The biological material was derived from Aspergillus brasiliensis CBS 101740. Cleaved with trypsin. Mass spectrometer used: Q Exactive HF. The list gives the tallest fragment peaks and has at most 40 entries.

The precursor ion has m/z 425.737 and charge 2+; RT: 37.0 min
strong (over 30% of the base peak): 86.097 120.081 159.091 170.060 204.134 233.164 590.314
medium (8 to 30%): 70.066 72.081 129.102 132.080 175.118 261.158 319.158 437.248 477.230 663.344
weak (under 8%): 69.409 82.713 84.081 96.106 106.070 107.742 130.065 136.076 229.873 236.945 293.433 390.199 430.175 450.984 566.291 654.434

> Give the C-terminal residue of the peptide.
That is lysine (K).

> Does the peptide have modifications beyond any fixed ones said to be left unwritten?
No.

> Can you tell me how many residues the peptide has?
The peptide has 8 residues.

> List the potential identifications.
FLISADGK
Confidence: near certain

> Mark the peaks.
204.134 y2+; 319.158 y3+; 390.199 y4+; 477.230 y5+; 590.314 y6+; 261.158 b2+; 129.102 y1-H2O+; 233.164 a2+; 84.081 immonium K-NH3; 86.097 immonium L/I; 120.081 immonium F

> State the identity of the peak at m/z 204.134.
Peak m/z 204.134 -> y2+: the last 2 residues (GK), charge 1+.

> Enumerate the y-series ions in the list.
y2, y3, y4, y5 and y6.